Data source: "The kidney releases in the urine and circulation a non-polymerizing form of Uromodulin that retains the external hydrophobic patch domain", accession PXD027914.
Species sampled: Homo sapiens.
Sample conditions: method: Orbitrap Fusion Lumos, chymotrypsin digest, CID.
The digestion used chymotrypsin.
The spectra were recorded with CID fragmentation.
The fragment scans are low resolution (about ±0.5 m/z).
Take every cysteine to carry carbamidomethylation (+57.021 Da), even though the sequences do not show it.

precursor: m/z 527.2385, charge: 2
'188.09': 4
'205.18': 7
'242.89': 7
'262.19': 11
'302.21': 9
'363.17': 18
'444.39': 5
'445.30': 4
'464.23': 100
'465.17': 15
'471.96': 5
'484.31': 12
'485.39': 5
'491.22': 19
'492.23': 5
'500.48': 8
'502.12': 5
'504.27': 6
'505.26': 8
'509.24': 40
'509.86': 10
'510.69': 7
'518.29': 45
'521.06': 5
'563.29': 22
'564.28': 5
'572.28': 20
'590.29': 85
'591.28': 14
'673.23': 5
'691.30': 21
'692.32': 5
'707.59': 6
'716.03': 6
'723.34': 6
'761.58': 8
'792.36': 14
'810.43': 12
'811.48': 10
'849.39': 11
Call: AGTTCVTTGW 99%
PTMs: only the fixed ones
Cleavages seen: 6 of 9
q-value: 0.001
Protein match: Chymotrypsinogen A (P00766)
Protein's organism: Bos taurus
Peptide ends: one end was not made by the enzyme
Residues the ladder does not order: A1-T4
Interpreted peaks:
464.23,y4+
590.29,b6+
518.29,parent-H2O++
563.29,y5+
691.30,b7+
572.28,b6-H2O+
491.22,b5+
363.17,y3+
465.17,y4+ iso1
792.36,b8+
591.28,b6+ iso1
849.39,b9+
262.19,y2+
205.18,y1+
723.34,y6+
673.23,b7-H2O+
492.23,b5+ iso1
564.28,y5+ iso1
692.32,b7+ iso1
188.09,y1-NH3+